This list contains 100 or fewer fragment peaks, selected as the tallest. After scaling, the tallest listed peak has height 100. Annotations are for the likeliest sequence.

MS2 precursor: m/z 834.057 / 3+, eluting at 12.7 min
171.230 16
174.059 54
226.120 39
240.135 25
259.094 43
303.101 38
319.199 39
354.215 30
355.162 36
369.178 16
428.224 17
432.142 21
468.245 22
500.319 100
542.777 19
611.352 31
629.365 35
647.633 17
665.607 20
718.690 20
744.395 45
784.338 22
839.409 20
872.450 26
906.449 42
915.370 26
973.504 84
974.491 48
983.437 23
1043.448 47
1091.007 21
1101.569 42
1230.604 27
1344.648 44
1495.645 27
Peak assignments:
  500.319 y4
  629.365 y5 +E
  744.395 y6 +D
  872.450 y7 +Q
  973.504 y8 +T
  1101.569 y9 +Q
  1230.604 y10 +E
  1344.648 y11 +N
  906.449 y15²⁺
  174.059 b1 +(+42.01)-M
  303.101 b2 +E
  432.142 b3 +E
  915.370 b7
  1043.448 b8 +Q
  611.352 y5-H2O
  428.224 y7-NH3²⁺
  542.777 y9-NH3²⁺
  1091.007 y18-NH3²⁺
  226.120 int PQ
  259.094 int EE
  354.215 int PQK
  355.162 int PEQ
  468.245 int PEQI
Best candidate: (+42.01)-MEEEKPEQINEQTQDEPQKK
Confidence in the match: almost certain
Modified residues: acetylation on the N-terminus
Cleavages seen: 14 of 19
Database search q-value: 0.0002
Observed mass: 2499.149 Da

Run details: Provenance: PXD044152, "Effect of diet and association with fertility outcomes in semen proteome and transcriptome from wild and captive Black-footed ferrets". Source organism: Mustela nigripes. Experimental condition: material: semen (pooled by diet group); method: C18 nanoLC 60 min, Orbitrap Exploris 480, data-dependent acquisition. Proteins were subjected to digestion with trypsin.